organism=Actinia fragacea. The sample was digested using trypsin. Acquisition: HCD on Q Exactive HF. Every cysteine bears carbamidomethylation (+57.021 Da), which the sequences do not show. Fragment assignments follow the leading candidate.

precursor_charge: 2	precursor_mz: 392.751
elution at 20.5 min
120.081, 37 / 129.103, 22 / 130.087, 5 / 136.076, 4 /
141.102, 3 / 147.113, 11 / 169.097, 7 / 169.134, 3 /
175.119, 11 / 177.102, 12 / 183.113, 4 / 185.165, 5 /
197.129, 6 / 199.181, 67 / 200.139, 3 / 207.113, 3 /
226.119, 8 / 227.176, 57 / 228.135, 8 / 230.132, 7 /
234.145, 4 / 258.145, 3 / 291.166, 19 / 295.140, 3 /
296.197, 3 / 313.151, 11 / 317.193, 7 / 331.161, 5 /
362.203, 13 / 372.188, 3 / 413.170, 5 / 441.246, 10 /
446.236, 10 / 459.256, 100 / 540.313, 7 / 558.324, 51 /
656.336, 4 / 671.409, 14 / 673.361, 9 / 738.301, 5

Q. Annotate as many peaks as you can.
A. 147.113 -> y1 +K, 234.145 -> y2 +S, 291.166 -> y3 +G, 362.203 -> y4 +A, 459.256 -> y5 +P, 230.132 -> y5++, 558.324 -> y6 +V, 671.409 -> y7 +L, 227.176 -> b2 +IL, 129.103 -> y1-H2O, 130.087 -> y1-NH3, 441.246 -> y5-H2O, 540.313 -> y6-H2O, 199.181 -> a2, 141.102 -> int. PA-CO, 169.097 -> int. PA, 169.134 -> int. VP-CO, 197.129 -> int. VP, 226.119 -> int. PAG, 313.151 -> int. PAGS

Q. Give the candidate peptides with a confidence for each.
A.
* ILVPAGSK (confidence 0.99)

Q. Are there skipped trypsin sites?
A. The peptide contains none.